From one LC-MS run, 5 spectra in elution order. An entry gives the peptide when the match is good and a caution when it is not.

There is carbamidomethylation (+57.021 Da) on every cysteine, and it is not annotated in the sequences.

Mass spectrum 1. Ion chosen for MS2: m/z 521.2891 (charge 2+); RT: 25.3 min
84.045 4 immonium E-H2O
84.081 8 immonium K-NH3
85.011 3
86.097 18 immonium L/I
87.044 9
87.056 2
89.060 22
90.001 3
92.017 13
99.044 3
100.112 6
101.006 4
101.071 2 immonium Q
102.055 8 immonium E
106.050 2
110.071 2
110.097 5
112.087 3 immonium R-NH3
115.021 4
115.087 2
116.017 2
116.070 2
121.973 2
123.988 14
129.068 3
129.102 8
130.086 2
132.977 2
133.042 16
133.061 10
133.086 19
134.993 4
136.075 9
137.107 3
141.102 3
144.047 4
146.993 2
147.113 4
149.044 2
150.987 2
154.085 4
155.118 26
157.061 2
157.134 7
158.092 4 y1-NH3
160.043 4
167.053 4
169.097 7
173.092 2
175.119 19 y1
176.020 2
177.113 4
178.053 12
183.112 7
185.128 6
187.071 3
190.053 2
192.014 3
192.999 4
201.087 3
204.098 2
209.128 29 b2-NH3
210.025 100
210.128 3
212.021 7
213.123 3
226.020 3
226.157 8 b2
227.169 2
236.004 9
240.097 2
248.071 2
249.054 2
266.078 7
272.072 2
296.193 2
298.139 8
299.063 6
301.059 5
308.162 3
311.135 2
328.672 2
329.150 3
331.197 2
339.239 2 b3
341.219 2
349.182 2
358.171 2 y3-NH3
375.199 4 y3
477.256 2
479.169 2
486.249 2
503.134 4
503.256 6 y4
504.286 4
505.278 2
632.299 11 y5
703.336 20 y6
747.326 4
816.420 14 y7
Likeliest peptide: (+26.02)-AKLAEQAER
P(correct): 75%

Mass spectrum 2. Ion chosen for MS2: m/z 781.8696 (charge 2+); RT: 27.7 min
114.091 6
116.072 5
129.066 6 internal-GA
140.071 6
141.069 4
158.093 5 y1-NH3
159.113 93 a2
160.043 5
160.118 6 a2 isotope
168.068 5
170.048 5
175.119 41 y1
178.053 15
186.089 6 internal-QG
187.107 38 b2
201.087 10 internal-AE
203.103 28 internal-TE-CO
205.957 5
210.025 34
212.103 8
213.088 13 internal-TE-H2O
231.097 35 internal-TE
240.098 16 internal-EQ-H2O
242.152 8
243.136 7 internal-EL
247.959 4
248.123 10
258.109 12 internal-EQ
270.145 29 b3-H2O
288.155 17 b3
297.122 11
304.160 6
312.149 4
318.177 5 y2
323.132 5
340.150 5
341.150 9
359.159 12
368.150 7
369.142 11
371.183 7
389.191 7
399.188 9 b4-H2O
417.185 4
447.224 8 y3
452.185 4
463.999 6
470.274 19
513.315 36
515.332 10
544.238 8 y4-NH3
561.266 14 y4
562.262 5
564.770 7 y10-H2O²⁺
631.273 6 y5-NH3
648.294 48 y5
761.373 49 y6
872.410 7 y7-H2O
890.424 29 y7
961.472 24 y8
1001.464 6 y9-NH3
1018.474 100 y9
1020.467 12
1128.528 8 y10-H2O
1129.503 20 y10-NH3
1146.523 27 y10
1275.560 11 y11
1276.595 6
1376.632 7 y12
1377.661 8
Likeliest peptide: SVTEQGAELSNEE(+14.02)R
P(correct): 50%
Alternative assignments: SVTEQGAELSNE(+14.02)ER (40%)
These differ only in where the modification sits.

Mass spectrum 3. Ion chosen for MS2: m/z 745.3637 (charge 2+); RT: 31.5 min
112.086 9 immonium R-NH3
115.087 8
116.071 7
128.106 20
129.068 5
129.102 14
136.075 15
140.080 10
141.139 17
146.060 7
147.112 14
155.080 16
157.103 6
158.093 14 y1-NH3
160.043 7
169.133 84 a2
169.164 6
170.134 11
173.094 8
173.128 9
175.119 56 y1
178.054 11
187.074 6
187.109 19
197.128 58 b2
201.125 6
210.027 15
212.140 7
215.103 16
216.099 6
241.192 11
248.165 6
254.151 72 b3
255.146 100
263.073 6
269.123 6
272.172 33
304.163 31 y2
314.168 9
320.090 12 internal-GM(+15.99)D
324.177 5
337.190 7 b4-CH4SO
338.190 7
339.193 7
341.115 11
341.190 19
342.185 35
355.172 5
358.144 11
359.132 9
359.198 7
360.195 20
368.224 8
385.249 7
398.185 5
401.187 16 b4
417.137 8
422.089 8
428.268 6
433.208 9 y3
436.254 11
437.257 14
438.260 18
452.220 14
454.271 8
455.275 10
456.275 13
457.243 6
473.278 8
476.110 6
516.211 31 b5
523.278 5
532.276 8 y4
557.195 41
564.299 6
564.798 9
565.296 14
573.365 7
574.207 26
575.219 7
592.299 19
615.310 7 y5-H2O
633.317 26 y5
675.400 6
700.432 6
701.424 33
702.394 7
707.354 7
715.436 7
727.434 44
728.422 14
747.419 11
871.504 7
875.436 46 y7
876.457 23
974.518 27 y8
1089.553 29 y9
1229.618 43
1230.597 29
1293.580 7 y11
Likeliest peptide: (+26.02)-VAGM(+15.99)DVELTVEER
P(correct): 90%
Theoretical neutral mass: 1488.7130 Da

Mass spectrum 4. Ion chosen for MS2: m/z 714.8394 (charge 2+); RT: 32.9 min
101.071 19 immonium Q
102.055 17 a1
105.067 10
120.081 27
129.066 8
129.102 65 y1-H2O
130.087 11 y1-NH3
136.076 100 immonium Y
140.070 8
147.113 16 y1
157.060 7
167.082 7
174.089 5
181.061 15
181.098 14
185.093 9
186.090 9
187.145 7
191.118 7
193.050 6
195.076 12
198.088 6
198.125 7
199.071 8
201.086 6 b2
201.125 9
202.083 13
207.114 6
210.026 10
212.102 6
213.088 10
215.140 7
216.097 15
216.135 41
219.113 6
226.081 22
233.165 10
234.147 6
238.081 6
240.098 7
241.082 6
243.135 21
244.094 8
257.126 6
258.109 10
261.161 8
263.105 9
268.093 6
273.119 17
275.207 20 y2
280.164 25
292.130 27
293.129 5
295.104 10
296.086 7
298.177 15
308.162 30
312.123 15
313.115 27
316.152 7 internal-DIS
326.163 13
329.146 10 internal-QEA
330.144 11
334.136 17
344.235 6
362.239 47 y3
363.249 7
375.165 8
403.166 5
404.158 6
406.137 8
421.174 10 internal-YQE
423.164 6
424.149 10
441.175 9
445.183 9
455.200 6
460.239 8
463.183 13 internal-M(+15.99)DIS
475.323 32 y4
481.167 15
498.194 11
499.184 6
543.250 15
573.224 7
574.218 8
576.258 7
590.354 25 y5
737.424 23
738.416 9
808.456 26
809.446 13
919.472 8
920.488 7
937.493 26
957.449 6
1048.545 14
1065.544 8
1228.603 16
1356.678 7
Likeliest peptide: (+42.01)-SAYQEAM(+15.99)DISKK
P(correct): 65%

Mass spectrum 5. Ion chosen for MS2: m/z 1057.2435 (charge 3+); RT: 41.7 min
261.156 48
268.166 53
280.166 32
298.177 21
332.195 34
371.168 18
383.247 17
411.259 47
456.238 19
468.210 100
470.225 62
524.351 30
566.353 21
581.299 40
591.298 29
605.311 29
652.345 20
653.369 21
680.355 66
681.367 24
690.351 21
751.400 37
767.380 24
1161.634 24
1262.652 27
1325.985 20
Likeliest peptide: no confident match

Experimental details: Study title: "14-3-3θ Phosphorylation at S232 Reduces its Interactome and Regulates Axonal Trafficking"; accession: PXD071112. Species sampled: Mus musculus. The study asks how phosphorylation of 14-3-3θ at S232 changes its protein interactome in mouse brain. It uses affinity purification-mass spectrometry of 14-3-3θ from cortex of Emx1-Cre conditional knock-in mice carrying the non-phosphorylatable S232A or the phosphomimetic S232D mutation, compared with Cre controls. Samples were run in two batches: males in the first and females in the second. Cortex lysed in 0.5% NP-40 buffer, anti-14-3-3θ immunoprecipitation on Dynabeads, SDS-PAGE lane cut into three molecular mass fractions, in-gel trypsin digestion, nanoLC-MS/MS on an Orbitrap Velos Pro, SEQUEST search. The sample: material: cerebral cortex; genotype: 14-3-3θ S232A knock-in; sex: male; time: 3 months of age; extract: anti-14-3-3θ immunoprecipitation. Digestion protease: trypsin. These are HCD spectra acquired on LTQ Orbitrap Velos.